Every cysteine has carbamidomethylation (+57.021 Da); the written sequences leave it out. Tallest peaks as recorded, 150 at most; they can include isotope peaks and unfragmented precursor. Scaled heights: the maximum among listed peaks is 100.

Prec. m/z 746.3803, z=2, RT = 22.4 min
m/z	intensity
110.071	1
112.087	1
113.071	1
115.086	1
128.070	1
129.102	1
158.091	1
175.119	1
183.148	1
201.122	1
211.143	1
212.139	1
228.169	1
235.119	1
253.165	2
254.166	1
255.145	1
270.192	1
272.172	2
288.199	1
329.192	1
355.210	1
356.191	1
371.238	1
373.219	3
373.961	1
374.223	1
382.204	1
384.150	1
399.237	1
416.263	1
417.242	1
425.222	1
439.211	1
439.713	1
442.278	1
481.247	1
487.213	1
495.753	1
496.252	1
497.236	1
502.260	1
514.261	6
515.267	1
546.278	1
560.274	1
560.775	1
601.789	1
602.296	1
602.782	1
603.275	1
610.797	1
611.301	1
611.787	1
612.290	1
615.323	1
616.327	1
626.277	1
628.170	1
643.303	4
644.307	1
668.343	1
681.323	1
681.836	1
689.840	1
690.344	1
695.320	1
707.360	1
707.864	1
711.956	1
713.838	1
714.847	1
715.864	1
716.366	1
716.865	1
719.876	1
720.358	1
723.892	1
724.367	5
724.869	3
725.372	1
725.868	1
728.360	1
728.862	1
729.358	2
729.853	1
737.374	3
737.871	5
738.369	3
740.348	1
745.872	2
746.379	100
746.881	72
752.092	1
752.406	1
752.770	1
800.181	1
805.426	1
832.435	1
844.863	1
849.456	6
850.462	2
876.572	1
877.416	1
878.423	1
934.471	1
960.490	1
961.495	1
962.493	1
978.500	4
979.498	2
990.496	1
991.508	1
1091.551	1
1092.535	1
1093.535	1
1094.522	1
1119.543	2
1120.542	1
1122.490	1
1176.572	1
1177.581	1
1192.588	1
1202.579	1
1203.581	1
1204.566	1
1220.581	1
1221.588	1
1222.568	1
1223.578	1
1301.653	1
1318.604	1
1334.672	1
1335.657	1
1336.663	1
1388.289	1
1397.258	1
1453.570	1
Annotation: 175.119 [y1 +R], 272.172 [y2 +P], 373.219 [y3 +T], 502.260 [y4 +E], 752.406 [y6 +HL], 849.456 [y7 +P], 978.500 [y8 +E], 1093.535 [y9 +D], 1222.568 [y10 +E], 611.787 [y10++], 689.840 [y11++ +R], 270.192 [b2 +LR], 399.237 [b3 +E], 514.261 [b4 +D], 643.303 [b5 +E], 877.416 [b7 +PH], 439.211 [b7++], 990.496 [b8 +L], 495.753 [b8++], 1119.543 [b9 +E], 560.274 [b9++], 1220.581 [b10 +T], 610.797 [b10++], 158.091 [y1-NH3], 255.145 [y2-NH3], 355.210 [y3-H2O], 356.191 [y3-NH3], 832.435 [y7-NH3], 960.490 [y8-H2O], 1204.566 [y10-H2O], 602.782 [y10-H2O++], 603.275 [y10-NH3++], 681.323 [y11-NH3++], 253.165 [b2-NH3], 382.204 [b3-NH3], 497.236 [b4-NH3], 626.277 [b5-NH3], 1202.579 [b10-H2O], 601.789 [b10-H2O++], 371.238 [a3], 1091.551 [a9], 1192.588 [a10], 737.374 [parent-H2O++], 737.871 [parent-NH3++], 746.379 [parent++], 235.119 [int(PH)], 110.071 [Imm-H], 112.087 [Imm-R-NH3], 254.166 [b2-NH3 iso1], 374.223 [y3 iso1], 439.713 [b7++ iso1], 496.252 [b8++ iso1], 515.267 [b4 iso1], 560.775 [b9++ iso1], 602.296 [b10-H2O++ iso1], 611.301 [b10++ iso1], 612.290 [y10++ iso1], 644.307 [b5 iso1], 690.344 [y11++ iso1], 738.369 [parent-NH3++ iso1], 746.881 [parent++ iso1], 850.462 [y7 iso1], 878.423 [b7 iso1], 961.495 [y8-H2O iso1], 962.493 [y8-H2O iso2], 979.498 [y8 iso1], 1120.542 [b9 iso1], 1203.581 [b10-H2O iso1], 1221.588 [b10 iso1], 1223.578 [y10 iso1]
Suggested sequence: LREDEPHLETPR - 99%
Modified residues: none
Error: -1.1 ppm
Matched intensity: 89%
Bond coverage: 11 of 11
Precursor neutral mass: 1490.746 Da

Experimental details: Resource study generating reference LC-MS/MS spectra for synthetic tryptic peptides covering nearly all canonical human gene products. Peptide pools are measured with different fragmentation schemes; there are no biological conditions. Ions fragmented via HCD. Origin: chemical peptide synthesis.